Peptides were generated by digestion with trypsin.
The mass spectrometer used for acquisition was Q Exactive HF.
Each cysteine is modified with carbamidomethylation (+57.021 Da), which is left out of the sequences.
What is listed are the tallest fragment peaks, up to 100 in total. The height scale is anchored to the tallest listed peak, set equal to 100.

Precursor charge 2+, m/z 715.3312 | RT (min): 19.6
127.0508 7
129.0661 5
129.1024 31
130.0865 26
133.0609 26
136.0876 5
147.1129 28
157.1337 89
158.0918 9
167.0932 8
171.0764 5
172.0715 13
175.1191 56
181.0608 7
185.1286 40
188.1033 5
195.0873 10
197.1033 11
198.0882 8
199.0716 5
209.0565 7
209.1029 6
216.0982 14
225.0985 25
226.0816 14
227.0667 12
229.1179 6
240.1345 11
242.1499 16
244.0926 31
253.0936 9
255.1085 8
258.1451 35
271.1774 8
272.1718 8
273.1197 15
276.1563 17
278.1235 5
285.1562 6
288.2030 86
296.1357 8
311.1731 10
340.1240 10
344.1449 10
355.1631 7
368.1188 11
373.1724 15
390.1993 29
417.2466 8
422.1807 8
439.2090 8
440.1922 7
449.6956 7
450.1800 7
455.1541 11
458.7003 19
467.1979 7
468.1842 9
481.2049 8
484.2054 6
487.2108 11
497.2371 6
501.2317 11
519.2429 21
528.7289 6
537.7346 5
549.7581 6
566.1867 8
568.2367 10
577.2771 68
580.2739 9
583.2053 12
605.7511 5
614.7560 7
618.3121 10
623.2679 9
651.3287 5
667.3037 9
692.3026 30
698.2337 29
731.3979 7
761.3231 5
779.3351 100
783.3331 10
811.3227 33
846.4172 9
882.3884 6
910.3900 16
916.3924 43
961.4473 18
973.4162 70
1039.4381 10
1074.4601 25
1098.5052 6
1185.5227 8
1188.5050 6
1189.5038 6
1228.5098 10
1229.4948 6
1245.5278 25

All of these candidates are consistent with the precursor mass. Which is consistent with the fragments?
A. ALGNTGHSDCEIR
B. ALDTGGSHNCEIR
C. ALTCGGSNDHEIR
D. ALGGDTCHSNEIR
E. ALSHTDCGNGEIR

ALGNTGHSDCEIR, labeled A. Matched b and y ions stand at 17 for A, 7 for B, 7 for C, 10 for D and 6 for E.

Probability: 99%
Fragment ions: 157.1337 (a2), 158.0918 (y1-NH3), 167.0932 (int(GH-CO)), 172.0715 (int(GN)), 175.1191 (y1), 185.1286 (b2), 188.1033 (int(NT-CO)), 195.0873 (int(GH)), 197.1033 (int(HS-CO)), 198.0882 (int(NT-H2O)), 216.0982 (int(NT)), 225.0985 (int(HS)), 242.1499 (b3), 255.1085 (int(GNT-H2O)), 271.1774 (y2-NH3), 273.1197 (int(GNT)), 278.1235 (int(TGH-H2O)), 285.1562 (int(LGN)), 288.2030 (y2), 296.1357 (int(TGH)), 340.1240 (int(HSD)), 417.2466 (y3), 449.6956 (y7-H2O++), 458.7003 (y7++), 487.2108 (y8++), 497.2371 (b6-NH3), 528.7289 (y9-H2O++), 537.7346 (y9++), 577.2771 (y4), 614.7560 (y11-NH3++), 623.2679 (y11++), 692.3026 (y5), 761.3231 (y6-H2O), 779.3351 (y6), 916.3924 (y7), 973.4162 (y8), 1074.4601 (y9), 1188.5050 (y10), 1189.5038 (y10 iso1), 1228.5098 (y11-NH3), 1245.5278 (y11)